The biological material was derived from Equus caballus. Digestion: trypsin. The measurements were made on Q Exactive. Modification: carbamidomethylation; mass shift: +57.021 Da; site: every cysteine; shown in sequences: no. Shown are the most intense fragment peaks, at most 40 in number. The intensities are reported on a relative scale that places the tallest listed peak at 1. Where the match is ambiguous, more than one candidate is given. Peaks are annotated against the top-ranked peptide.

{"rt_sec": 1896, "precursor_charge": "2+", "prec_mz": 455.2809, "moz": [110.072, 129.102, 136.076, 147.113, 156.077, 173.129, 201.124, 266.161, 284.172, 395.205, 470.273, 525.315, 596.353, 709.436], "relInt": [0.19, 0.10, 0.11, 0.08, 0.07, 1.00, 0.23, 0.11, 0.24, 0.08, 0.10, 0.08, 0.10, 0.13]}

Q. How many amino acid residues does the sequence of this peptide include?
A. The peptide is 8 residues long.

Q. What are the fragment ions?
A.
* 147.113 = y(1)
* 284.172 = y(2)
* 525.315 = y(4)
* 596.353 = y(5)
* 709.436 = y(6)
* 201.124 = b(2)
* 129.102 = y(1)-H2O
* 266.161 = y(2)-H2O
* 395.205 = y(3)-NH3
* 173.129 = a(2)
* 110.072 = imm. H

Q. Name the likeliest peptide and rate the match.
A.
- SILAIQHK, near certain

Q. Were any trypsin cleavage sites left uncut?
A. Missed cleavages: none.

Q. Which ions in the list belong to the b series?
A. b2.